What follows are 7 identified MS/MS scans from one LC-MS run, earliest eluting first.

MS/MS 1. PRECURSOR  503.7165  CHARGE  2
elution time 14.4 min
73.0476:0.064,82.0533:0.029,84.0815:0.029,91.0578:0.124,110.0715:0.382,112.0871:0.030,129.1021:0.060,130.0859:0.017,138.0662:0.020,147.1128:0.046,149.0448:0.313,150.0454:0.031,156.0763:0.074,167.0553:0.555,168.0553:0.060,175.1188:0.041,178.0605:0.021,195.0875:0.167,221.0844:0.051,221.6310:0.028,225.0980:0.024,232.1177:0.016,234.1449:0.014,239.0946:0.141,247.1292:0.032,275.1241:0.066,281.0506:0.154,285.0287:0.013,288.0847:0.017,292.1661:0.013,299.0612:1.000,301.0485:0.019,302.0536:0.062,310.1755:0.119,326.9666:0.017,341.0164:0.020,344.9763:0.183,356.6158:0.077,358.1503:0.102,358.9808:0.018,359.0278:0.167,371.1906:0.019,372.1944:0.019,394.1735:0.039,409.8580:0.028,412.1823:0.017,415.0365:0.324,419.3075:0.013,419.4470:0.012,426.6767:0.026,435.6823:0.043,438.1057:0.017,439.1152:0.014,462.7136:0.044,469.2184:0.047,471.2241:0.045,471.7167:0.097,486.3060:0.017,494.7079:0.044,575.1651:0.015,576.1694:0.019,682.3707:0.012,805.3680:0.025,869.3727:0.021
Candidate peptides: {"HSM(+15.99)DQTGSK": "90%"}
Share of listed intensity explained: 15%
Peak identities: 147.11 -> y1+ +K | 234.14 -> y2+ +S | 869.37 -> y8+ | 225.10 -> b2+ +HS | 129.10 -> y1-H2O+ | 130.09 -> y1-NH3+ | 805.37 -> y8-CH4SO+ | 426.68 -> y8-NH3++ | 471.72 -> precursor-CH4SO++ | 494.71 -> precursor-H2O++ | 84.08 -> imm(K-NH3) | 110.07 -> imm(H)

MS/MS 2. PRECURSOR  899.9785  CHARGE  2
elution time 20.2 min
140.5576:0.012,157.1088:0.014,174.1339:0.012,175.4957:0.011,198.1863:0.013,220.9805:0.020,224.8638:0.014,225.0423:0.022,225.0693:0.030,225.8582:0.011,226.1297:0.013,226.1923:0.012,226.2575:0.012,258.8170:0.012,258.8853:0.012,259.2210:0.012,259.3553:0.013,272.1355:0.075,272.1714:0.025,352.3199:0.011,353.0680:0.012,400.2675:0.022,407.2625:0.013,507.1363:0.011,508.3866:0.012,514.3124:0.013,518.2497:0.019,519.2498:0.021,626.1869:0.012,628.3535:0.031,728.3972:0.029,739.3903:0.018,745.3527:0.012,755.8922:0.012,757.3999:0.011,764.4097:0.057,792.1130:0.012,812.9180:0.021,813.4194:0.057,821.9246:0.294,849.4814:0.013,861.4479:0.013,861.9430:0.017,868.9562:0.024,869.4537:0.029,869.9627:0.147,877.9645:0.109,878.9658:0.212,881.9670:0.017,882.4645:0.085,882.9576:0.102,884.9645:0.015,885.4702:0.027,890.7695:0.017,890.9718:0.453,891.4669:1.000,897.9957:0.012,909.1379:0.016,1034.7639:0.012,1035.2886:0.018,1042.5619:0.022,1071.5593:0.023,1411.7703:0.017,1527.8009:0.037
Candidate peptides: {"RDITLEASRENNKPR": "99%"}
Share of listed intensity explained: 64%
Peak identities: 272.17 -> y2+ +PR | 400.27 -> y3+ +K | 514.31 -> y4+ +N | 628.35 -> y5+ +N | 757.40 -> y6+ +E | 1071.56 -> y9+ +ASR | 821.92 -> y14++ | 272.14 -> b2+ +RD | 728.40 -> b6+ | 1042.56 -> b9+ +ASR | 1527.80 -> b13+ | 764.41 -> b13++ | 812.92 -> b14++ +P | 157.11 -> y1-H2O+ | 739.39 -> y6-H2O+ | 813.42 -> y14-NH3++ | 869.45 -> b8-NH3+ | 755.89 -> b13-NH3++ | 890.97 -> precursor-H2O++ | 891.47 -> precursor-NH3++

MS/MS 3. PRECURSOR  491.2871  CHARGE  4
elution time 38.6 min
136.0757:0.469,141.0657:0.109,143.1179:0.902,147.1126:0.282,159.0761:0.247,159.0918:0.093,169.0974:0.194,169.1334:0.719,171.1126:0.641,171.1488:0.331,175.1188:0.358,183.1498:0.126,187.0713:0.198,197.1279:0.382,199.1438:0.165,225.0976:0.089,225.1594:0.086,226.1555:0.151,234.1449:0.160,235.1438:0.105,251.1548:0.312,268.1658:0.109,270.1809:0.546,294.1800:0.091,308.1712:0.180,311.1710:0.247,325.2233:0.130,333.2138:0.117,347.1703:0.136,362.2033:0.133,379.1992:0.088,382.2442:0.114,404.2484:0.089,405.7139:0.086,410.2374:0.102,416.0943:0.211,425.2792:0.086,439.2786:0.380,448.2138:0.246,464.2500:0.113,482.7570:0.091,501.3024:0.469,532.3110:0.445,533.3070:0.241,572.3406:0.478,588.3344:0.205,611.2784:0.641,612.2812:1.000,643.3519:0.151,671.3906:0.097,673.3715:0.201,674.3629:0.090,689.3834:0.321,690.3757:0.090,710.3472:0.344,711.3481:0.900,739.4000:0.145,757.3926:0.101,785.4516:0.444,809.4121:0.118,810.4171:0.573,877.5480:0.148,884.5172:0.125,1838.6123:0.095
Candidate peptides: {"GEPKEVVKPVPITSPAVSK": "99%"}
Share of listed intensity explained: 20%
Peak identities: 147.11 -> y1+ +K | 234.14 -> y2+ +S | 333.21 -> y3+ +V | 404.25 -> y4+ +A | 501.30 -> y5+ +P | 251.15 -> y5++ | 588.33 -> y6+ +S | 689.38 -> y7+ +T | 187.07 -> b2+ +GE | 739.40 -> b7+ | 532.31 -> b10++ +KPV | 159.08 -> a2+ | 268.17 -> int. PAV | 294.18 -> int. PVP | 325.22 -> int. VKP
Likely co-fragmented peptide: GIVVYTGDR (2+), giving 171.11 -> b2+ | 175.12 -> y1+ | 270.18 -> b3+ | 347.17 -> y3+ | 448.21 -> y4+ | 611.28 -> y5+ | 710.35 -> y6+ | 809.41 -> y7+

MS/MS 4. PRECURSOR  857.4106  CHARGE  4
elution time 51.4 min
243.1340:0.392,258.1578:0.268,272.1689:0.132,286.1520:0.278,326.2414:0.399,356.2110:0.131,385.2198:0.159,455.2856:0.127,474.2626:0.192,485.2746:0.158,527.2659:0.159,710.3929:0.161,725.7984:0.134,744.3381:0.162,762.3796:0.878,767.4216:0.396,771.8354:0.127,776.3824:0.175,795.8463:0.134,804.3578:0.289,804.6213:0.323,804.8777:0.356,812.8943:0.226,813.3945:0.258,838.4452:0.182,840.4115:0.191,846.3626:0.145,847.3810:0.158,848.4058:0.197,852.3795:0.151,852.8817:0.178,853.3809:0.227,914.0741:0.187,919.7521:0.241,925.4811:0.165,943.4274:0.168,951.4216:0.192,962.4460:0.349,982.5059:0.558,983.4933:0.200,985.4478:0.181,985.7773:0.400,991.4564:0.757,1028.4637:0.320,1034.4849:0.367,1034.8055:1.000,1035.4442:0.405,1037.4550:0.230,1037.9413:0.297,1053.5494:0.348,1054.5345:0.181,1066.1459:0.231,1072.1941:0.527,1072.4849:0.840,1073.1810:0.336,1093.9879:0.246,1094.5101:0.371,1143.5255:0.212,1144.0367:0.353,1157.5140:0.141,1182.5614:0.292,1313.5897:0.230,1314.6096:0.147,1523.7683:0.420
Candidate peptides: {"VLLESGASIEDHNENGHTPLMEAGSAGHVEVAR": "90%"}
Share of listed intensity explained: 37%
Peak identities: 474.26 -> y4+ | 710.39 -> y6+ +HV | 767.42 -> y7+ +G | 838.45 -> y8+ +A | 925.48 -> y9+ +S | 982.51 -> y10+ +G | 1053.55 -> y11+ +A | 527.27 -> y11++ | 1523.77 -> y15+ | 762.38 -> y15++ | 812.89 -> y16++ +T | 919.75 -> y26+++ | 943.43 -> y27+++ +A | 962.45 -> y28+++ +G | 991.46 -> y29+++ +S | 1034.48 -> y30+++ +E | 326.24 -> b3+ +VLL | 455.29 -> b4+ +E | 804.88 -> b15++ | 813.39 -> y16++ iso1

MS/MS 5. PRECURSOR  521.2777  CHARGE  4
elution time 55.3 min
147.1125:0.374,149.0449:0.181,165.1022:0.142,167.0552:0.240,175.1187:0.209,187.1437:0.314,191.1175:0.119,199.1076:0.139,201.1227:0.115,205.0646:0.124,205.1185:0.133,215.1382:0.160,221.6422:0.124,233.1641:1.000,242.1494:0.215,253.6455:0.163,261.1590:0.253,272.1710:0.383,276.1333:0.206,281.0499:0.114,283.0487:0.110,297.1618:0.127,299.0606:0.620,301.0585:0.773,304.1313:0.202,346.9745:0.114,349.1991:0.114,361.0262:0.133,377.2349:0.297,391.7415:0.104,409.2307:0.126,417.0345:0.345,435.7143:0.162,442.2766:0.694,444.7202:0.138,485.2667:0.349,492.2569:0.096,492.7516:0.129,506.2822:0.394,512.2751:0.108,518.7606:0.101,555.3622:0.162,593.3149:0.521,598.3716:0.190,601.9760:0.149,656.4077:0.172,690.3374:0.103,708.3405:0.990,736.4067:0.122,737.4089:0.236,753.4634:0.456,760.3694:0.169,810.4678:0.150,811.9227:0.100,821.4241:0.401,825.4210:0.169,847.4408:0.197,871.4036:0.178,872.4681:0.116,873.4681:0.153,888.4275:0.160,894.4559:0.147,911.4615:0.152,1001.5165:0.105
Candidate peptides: {"LFQASRPSFNLLDSPHPR": "99%"}
Share of listed intensity explained: 34%
Peak identities: 175.12 -> y1+ +R | 272.17 -> y2+ +P | 409.23 -> y3+ +H | 205.12 -> y3++ | 506.28 -> y4+ +P | 253.65 -> y4++ | 593.31 -> y5+ +S | 297.16 -> y5++ | 708.34 -> y6+ +D | 821.42 -> y7+ +L | 811.92 -> y14++ | 847.44 -> y15++ +A | 911.46 -> y16++ +Q | 261.16 -> b2+ +LF | 690.34 -> y6-H2O+ | 233.16 -> a2+
Likely co-fragmented peptide: IQTKEPLPTLPLGR (3+), giving 242.15 -> b2+ | 442.28 -> y4+ | 555.36 -> y5+ | 656.41 -> y6+ | 753.46 -> y7+ | 810.47 -> b7+

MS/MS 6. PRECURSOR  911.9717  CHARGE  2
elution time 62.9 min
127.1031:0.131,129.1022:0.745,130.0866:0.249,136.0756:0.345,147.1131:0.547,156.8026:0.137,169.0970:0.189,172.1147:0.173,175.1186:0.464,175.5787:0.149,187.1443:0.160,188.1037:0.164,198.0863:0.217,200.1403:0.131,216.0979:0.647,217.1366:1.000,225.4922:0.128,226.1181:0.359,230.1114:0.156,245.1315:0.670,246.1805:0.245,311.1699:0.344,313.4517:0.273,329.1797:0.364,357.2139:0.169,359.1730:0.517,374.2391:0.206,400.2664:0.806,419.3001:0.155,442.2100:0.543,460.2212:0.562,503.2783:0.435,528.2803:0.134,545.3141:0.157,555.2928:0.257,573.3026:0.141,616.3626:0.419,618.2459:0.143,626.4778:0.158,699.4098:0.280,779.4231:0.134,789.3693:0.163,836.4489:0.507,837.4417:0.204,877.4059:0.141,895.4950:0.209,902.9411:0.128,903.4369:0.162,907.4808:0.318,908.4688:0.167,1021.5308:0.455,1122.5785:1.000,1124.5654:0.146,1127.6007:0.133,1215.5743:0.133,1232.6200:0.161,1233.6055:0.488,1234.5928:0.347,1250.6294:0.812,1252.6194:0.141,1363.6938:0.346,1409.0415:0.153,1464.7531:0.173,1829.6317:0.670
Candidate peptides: {"MLNTLQTNAGYLEQVK": "99%"}
Share of listed intensity explained: 65%
Peak identities: 147.11 -> y1+ +K | 246.18 -> y2+ +V | 374.24 -> y3+ +Q | 503.28 -> y4+ +E | 616.36 -> y5+ +L | 779.42 -> y6+ +Y | 836.45 -> y7+ +G | 907.48 -> y8+ +A | 1021.53 -> y9+ +N | 1122.58 -> y10+ +T | 1250.63 -> y11+ +Q | 1464.75 -> y13+ +TL | 245.13 -> b2+ +ML | 359.17 -> b3+ +N | 460.22 -> b4+ +T | 573.30 -> b5+ +L | 129.10 -> y1-H2O+ | 130.09 -> y1-NH3+ | 357.21 -> y3-NH3+ | 1232.62 -> y11-H2O+ | 1233.61 -> y11-NH3+ | 837.44 -> y15-H2O++ | 442.21 -> b4-H2O+ | 555.29 -> b5-H2O+ | 217.14 -> a2+ | 188.10 -> int. NT-CO | 198.09 -> int. NT-H2O | 216.10 -> int. NT | 230.11 -> int. QT | 311.17 -> int. LNT-H2O | 329.18 -> int. LNT | 136.08 -> imm(Y)

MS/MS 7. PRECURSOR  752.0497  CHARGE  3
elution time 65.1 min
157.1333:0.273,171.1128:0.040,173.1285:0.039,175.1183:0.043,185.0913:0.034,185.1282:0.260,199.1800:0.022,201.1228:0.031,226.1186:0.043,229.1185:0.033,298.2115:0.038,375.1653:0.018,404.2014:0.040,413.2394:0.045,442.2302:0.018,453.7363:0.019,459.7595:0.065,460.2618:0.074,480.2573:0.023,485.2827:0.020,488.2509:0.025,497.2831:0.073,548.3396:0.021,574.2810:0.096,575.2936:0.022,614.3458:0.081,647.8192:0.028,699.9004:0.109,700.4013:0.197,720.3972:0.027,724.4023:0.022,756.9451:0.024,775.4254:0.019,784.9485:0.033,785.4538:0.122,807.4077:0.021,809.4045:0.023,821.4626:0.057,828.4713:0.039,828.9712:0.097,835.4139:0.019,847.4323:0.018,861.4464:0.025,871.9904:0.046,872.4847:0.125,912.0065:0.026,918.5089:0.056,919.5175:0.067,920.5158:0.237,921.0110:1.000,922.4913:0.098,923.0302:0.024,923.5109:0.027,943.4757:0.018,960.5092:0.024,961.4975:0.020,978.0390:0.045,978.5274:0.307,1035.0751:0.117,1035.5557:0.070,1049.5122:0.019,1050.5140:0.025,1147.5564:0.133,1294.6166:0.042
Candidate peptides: {"IGSFTIQNVFPQSDGDSSKVK": "90%"}
Share of listed intensity explained: 11%
Peak identities: 548.34 -> y5+ | 720.40 -> y7+ +GD | 835.41 -> y8+ +D | 1050.51 -> y10+ +QS | 1147.56 -> y11+ +P | 574.28 -> y11++ | 1294.62 -> y12+ +F | 647.82 -> y12++ | 171.11 -> b2+ +IG | 861.45 -> b8+ | 960.51 -> b9+ +V | 809.40 -> y15-H2O++ | 488.25 -> b5-H2O+ | 943.48 -> b9-NH3+

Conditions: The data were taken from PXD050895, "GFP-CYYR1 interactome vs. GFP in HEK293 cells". The sample analysed here came from Homo sapiens. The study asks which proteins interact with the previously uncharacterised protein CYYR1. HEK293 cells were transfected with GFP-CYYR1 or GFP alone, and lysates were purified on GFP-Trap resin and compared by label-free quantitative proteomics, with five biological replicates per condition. Experimental condition: strain: HEK293; material: cell lysate; extract: GFP-Trap affinity pull-down. The peptides result from digestion with trypsin. Spectra were acquired by HCD fragmentation; the instrument was Q Exactive HF-X.